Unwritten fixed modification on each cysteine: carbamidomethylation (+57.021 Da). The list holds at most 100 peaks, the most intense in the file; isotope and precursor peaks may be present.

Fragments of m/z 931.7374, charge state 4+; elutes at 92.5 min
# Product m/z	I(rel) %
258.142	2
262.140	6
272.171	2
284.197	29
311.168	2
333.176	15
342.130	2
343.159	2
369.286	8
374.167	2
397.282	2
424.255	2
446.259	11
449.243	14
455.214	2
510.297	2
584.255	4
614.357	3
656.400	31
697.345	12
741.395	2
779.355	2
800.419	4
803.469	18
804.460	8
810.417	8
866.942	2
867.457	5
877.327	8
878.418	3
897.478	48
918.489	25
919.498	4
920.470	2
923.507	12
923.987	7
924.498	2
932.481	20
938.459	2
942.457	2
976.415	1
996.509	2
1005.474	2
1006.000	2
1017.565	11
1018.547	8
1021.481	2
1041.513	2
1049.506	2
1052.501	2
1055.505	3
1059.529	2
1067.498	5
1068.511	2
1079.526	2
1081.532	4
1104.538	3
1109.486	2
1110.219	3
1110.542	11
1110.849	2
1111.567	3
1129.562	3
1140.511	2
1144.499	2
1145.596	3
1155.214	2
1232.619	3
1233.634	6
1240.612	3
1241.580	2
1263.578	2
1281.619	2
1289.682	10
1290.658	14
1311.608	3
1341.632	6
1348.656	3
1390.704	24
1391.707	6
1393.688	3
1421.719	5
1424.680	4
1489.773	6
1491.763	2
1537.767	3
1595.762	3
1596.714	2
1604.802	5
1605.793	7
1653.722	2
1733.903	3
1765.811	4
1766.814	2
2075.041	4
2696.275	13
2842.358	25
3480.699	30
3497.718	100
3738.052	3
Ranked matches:
- LIGLSANTLGSHEGWINDIKDVTGSQVDFPIIADK (99%)
Elemental formula: C166H263N43O54
Calculated mass: 3722.9156 Da
Backbone bonds with an ion: 18 of 34
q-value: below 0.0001
Species: Sordaria macrospora
Measured neutral mass: 3722.920 Da
Residues the ladder does not order: S5-I16, N17-D18, G24-S25, P30-I31, D34-K35
Fragment assignments:
* 258.142 = internal GLS
* 262.140 = y2
* 284.197 = b3
* 333.176 = y3
* 343.159 = internal IND
* 369.286 = a4
* 374.167 = internal SANT
* 397.282 = b4
* 446.259 = y4
* 656.400 = y6
* 803.469 = y7
* 866.942 = y16(2+)
* 918.489 = y8
* 919.498 = y8 isotope
* 923.507 = y17(2+)
* 996.509 = b19(2+)
* 1017.565 = y9
* 1145.596 = y10
* 1281.619 = b25-NH3(2+)
* 1289.682 = y12
* 1390.704 = y13
* 1391.707 = y13 isotope
* 1489.773 = y14
* 1604.802 = y15
* 1605.793 = y15 isotope
* 2075.041 = y19
* 3480.699 = y33-NH3
* 3497.718 = y33

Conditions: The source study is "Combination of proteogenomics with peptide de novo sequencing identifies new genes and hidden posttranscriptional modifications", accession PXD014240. Origin (species): Sordaria macrospora. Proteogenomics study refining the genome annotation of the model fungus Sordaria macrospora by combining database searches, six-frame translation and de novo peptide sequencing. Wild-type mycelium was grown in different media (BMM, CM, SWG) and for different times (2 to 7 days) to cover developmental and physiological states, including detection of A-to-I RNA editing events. Cleavage enzyme: trypsin.